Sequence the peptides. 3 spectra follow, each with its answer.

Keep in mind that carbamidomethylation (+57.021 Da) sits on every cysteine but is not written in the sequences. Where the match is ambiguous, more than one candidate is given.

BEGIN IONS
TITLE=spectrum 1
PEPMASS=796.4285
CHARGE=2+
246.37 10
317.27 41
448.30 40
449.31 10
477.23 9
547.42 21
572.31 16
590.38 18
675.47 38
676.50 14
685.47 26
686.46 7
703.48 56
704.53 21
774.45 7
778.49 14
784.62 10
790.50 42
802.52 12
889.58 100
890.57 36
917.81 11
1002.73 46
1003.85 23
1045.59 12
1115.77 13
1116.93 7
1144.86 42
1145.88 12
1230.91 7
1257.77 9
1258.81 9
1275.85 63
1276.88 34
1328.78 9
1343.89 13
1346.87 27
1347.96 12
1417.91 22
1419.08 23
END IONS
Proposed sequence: TFLDLLVDQVMAAR [0.99]
PTMs: none | Cleavages seen: 12 of 13 | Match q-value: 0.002 | Order not shown by the fragments: T1-F2
Matched peaks: y2 at 246.37, y3 at 317.27, y4 at 448.30, b4 at 477.23, y5 at 547.42, b5-H2O at 572.31, b5 at 590.38, y6 at 675.47, y6 isotope at 676.50, b6-H2O at 685.47, b6 at 703.48, b6 isotope at 704.53, a7 at 774.45, b7-H2O at 784.62, y7 at 790.50, b7 at 802.52, y8 at 889.58, y8 isotope at 890.57, y9 at 1002.73, y9 isotope at 1003.85, b9 at 1045.59, y10 at 1115.77, y10 isotope at 1116.93, b10 at 1144.86, b10 isotope at 1145.88, y11 at 1230.91, b11-H2O at 1257.77, b11-NH3 at 1258.81, b11 at 1275.85, b11 isotope at 1276.88, b12-H2O at 1328.78, y12 at 1343.89, b12 at 1346.87, b12 isotope at 1347.96, b13 at 1417.91, b13 isotope at 1419.08

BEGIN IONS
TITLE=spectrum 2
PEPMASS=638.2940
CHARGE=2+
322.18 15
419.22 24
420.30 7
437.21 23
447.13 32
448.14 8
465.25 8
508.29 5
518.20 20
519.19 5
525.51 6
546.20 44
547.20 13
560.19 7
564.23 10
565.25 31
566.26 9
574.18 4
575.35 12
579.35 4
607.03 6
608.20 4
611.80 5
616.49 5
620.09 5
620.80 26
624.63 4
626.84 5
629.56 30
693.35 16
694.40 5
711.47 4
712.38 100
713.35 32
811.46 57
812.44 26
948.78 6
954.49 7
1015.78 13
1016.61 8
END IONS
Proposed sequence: EMGFVFQDFR [0.99]
PTMs: none | Cleavages seen: 6 of 9 | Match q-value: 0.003 | Order not shown by the fragments: E1-M2, G3-F4, F9-R10
Matched peaks: y2 at 322.18, y3-H2O at 419.22, y3 at 437.21, b4-H2O at 447.13, b4-H2O isotope at 448.14, b4 at 465.25, y8 2+ at 508.29, b5-H2O at 546.20, b5-H2O isotope at 547.20, b5 at 564.23, y4 at 565.25, y4 isotope at 566.26, prec-H2O 2+ at 629.56, b6-H2O at 693.35, b6 at 711.47, y5 at 712.38, y5 isotope at 713.35, y6 at 811.46, y6 isotope at 812.44, b8 at 954.49

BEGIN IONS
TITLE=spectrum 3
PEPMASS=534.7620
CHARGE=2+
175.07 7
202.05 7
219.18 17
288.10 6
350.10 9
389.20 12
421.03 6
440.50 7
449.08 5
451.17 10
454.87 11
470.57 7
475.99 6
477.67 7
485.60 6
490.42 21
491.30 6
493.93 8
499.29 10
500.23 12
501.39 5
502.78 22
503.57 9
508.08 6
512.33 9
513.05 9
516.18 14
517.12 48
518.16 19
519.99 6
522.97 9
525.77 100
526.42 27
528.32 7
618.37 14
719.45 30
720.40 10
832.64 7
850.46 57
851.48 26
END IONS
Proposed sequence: AM[Oxidation]MTQTTLR [0.99]
PTMs: oxidation on M2 | Cleavages seen: 7 of 8 | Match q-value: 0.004 | Order not shown by the fragments: Q5-T6
Matched peaks: y1 at 175.07, b2-NH3 at 202.05, b2 at 219.18, y2 at 288.10, b3 at 350.10, y3 at 389.20, b4 at 451.17, y4 or y8-H2O 2+ at 490.42, y8 2+ at 499.29, prec-H2O 2+ at 525.77, y5 at 618.37, y6 at 719.45, y6 isotope at 720.40, y7 at 850.46, y7 isotope at 851.48

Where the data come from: Recorded for this sample: organism: Homo sapiens; material: ancient dental calculus; protein fraction: insoluble (GuHCl). Protein digestion was performed with trypsin. The fragment scans are low resolution (about ±0.5 m/z).